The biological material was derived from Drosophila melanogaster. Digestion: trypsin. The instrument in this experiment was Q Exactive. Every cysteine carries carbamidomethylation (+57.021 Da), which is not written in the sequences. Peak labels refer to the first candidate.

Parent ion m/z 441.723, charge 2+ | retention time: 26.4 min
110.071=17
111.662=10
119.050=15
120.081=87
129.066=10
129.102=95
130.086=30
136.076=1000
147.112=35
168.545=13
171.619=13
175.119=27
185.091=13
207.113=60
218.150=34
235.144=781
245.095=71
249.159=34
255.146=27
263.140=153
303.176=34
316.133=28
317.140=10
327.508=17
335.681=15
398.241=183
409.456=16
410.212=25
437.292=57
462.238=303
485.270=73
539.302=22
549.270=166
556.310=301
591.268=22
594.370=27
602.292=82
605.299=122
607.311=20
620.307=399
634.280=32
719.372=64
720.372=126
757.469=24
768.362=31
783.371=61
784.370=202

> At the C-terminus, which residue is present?
Lysine, i.e. K.

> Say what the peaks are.
* 147.112 = y1
* 218.150 = y2
* 462.238 = y4
* 549.270 = y5
* 620.307 = y6
* 783.371 = y7
* 263.140 = b2
* 129.102 = y1-H2O
* 130.086 = y1-NH3
* 398.241 = y4-CH4SO
* 485.270 = y5-CH4SO
* 556.310 = y6-CH4SO
* 602.292 = y6-H2O
* 719.372 = y7-CH4SO
* 235.144 = a2
* 185.091 = SP internal
* 245.095 = PM[Oxidation] internal
* 316.133 = PM[Oxidation]A internal
* 136.076 = imm(Y)

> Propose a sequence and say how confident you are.
1) VYASPM[Oxidation]AK 0.99